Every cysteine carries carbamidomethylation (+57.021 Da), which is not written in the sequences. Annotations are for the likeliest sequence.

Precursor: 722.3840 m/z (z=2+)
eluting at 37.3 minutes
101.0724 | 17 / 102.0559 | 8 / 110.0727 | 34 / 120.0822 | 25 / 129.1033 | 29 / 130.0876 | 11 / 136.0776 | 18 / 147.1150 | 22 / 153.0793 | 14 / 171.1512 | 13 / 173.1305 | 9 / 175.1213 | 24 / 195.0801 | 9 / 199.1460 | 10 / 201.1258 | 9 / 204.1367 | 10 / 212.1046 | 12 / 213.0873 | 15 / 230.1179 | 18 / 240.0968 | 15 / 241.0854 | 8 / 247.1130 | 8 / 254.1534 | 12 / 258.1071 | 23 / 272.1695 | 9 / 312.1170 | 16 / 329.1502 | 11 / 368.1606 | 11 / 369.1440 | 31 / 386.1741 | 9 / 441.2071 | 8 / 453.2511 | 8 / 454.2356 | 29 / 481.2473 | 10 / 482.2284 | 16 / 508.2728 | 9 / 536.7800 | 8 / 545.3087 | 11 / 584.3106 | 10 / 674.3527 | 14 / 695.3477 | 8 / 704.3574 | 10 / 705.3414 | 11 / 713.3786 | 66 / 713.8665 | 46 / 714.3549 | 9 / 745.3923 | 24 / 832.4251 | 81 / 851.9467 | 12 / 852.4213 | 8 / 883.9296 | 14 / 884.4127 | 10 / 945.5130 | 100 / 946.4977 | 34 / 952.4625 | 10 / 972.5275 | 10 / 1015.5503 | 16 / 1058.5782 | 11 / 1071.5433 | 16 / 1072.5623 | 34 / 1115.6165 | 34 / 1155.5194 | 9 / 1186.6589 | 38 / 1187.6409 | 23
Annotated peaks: a(1) = 101.07, imm E = 102.06, int(LS-CO) = 173.13, y(1) = 175.12, int(LS) = 201.13, a(2) = 230.12, b(2)-H2O = 240.10, b(2)-NH3 = 241.09, b(2) = 258.11, b(3)-NH3 = 312.12, b(3) = 329.15, b(4)-H2O = 368.16, b(4)-NH3 = 369.14, b(4) = 386.17, b(5)-H2O = 481.25, b(5)-NH3 = 482.23, y(4) = 545.31, y(5) = 674.35, precursor-H2O^2+ = 713.38, precursor-NH3^2+ = 713.87, y(6) = 745.39, y(7) = 832.43, y(8) = 945.51, y(9) = 1058.58, y(10) = 1115.62, y(11) = 1186.66
Rank 1: QEAGILSAEELQR
Estimated confidence: 99%
Formula: C60H102N18O23; Calculated monoisotopic mass: 1442.7365 Da; Precursor mass error: +11.7 ppm; Bonds covered: 9 of 12; Protein match: Plectin (PLEC, Q15149); Organism: Homo sapiens; Observed mass: 1442.753 Da; Peptide ends: one end was not made by the enzyme; Residues the ladder does not order: Q1-E2, E10-Q12

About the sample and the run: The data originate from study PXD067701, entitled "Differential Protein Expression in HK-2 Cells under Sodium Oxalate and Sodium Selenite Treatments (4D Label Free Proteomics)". The biological source of the sample is Homo sapiens. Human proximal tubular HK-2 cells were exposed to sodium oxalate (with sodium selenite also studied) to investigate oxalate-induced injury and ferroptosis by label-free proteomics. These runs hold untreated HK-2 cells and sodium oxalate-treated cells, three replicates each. Recorded for this sample: strain: HK-2; material: cells. The protease here was trypsin. Fragmentation was carried out by HCD, with Q Exactive as the instrument.